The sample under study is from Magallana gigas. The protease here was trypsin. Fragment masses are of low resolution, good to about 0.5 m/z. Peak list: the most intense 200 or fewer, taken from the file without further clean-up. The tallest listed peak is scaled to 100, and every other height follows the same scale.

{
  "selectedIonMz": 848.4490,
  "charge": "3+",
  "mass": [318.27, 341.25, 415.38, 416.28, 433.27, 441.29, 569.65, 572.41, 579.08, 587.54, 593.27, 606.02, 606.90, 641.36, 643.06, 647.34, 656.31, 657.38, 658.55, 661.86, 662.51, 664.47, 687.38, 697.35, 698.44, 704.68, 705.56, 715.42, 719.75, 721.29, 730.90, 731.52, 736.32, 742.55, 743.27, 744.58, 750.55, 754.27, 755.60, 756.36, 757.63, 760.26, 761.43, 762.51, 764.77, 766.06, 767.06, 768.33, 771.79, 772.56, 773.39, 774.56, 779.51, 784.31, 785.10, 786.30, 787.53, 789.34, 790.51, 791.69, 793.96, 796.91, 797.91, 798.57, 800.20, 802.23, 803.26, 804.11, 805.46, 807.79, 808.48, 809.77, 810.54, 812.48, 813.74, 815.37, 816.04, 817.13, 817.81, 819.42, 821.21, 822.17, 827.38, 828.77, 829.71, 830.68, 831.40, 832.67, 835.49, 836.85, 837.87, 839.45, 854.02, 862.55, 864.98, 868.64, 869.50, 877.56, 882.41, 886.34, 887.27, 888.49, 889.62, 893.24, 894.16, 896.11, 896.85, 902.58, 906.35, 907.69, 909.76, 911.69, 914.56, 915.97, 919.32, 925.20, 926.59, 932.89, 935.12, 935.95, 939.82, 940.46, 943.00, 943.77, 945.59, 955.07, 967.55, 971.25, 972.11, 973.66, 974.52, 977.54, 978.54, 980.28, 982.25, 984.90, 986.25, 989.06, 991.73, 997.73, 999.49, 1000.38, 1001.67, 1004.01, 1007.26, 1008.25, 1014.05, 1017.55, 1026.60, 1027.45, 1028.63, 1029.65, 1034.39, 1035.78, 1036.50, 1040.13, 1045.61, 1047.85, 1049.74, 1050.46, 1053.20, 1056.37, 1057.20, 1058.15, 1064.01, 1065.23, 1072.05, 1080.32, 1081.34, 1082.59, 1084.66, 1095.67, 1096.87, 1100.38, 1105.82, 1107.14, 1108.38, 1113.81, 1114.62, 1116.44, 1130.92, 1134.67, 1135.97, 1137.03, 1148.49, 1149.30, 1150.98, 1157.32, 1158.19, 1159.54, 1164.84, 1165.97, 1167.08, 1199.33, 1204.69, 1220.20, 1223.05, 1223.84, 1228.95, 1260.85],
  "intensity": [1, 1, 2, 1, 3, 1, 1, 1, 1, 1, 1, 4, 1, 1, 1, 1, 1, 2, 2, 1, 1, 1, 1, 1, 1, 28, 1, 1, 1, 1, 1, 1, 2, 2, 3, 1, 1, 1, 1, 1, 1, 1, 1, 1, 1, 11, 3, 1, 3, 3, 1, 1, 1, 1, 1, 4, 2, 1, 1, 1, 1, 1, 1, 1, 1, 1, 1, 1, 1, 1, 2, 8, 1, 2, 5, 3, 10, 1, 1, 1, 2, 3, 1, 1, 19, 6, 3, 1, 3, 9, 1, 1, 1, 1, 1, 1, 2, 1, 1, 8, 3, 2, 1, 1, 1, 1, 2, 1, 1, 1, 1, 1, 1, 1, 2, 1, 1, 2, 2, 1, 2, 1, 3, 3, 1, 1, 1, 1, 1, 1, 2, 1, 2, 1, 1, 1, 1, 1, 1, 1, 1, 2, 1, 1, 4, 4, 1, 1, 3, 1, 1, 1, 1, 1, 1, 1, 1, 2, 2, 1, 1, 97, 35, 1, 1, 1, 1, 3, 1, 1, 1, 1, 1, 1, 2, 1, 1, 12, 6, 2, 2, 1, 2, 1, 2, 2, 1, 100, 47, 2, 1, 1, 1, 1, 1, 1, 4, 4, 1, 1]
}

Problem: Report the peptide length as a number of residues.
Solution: A total of 23 residues.

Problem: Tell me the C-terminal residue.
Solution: Residue: lysine (K).

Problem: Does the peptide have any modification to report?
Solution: None.

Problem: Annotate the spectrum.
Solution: 1157.32 -> y21++, 1056.37 -> y19++, 704.68 -> y19+++, 829.71 -> y15++, 1113.81 -> y20++, 886.34 -> b8 or y16++, 786.30 -> y14++, 433.27 -> b4, 943.00 -> y17++

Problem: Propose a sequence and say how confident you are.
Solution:
- VMSDPENLSTFINRPALAVFPPK - high, 99%